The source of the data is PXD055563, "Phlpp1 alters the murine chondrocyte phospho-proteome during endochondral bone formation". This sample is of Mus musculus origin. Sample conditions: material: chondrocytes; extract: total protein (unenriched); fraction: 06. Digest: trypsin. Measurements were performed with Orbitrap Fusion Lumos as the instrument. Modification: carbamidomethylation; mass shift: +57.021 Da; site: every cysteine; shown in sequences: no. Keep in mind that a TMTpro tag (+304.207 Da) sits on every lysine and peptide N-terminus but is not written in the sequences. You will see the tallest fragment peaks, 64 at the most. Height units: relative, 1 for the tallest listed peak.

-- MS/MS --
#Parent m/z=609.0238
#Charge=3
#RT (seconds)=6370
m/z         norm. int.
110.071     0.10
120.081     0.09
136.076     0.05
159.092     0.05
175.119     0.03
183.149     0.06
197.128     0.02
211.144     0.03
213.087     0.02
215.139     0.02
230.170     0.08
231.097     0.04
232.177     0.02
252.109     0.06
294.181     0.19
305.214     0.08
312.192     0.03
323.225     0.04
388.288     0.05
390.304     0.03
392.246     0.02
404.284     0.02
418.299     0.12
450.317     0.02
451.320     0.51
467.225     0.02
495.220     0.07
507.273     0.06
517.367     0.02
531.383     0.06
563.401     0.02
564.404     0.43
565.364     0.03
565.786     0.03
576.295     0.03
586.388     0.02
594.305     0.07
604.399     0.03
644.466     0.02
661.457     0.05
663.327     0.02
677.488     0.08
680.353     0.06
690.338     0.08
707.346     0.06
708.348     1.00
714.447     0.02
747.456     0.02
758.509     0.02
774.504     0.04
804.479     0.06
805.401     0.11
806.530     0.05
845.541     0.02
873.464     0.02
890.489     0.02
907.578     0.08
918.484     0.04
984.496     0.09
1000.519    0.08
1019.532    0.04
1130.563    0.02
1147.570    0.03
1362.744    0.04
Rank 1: SDSNPLTEILK
Match confidence: confident, 99%
Also possible: none
Mods: only the fixed ones
Molecular formula: C68[13C]14H139N15[15N]4O26
Organism: Mus musculus
Measured neutral mass: 1824.050 Da
Residues the ladder does not order: none
Peak assignments: int. PL-CO = 183.149 | int. LT-H2O = 197.128 | int. PL = 211.144 | int. TE-H2O = 213.087 | int. LT = 215.139 | int. TE = 231.097 | int. PLT-H2O = 294.181 | tag ion = 305.214 | int. PLT = 312.192 | b1 = 392.246 | y1 = 451.320 | b2 = 507.273 | y2 = 564.404 | b3-H2O = 576.295 | b3 = 594.305 | y3 = 677.488 | a4 = 680.353 | b4-H2O = 690.338 | b4 = 708.348 | b5 = 805.401 | y4 = 806.530 | a6 = 890.489 | y5 = 907.578 | b6 = 918.484 | b7 = 1019.532 | b8-H2O = 1130.563